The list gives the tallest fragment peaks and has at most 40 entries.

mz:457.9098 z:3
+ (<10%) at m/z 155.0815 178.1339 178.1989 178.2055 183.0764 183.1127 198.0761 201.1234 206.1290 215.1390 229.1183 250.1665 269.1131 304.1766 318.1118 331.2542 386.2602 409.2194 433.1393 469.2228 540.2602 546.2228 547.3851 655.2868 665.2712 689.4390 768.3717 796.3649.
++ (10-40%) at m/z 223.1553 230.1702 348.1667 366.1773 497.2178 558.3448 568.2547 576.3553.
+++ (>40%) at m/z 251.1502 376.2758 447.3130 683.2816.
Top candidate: HLDMADLEAK[+229.1629]
Posterior probability: 99%
Modifications: a TMT 6/10/11-plex tag on K10; Explained intensity: 90%; Backbone bonds with an ion: 8 of 9; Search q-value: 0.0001; Source protein: 2-amino-3-ketobutyrate coenzyme A ligase, mitochondrial (Gcat, O88986); Protein's organism: Mus musculus; Order taken from the database: H1-L2
Fragment ions:
ion	m/z
y1 +K[+229.1629]	376.2758
y2 +A	447.3130
y3 +E	576.3553
y4 +L	689.4390
b2 +HL	251.1502
b3 +D	366.1773
b4 +M	497.2178
b5 +A	568.2547
b6 +D	683.2816
b7 +L	796.3649
y3-H2O	558.3448
b3-H2O	348.1667
b6-H2O	665.2712
a2	223.1553
a4	469.2228
a5	540.2602
a6	655.2868
a7	768.3717
int LD-CO	201.1234
int LD	229.1183
int DMA	318.1118
int DMAD	433.1393
cleaved tag	230.1702

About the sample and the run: The sample derives from Mus musculus. Sample details: run type: fraction series; material: liver; genotype: Hlcs floxed; time: 24 h fasted; tmt mix: eGFP-injected control and iCre-injected Hlcs liver knockout; fraction: 11. Protein cleavage by trypsin. Data were collected with HCD fragmentation on Orbitrap Fusion Lumos.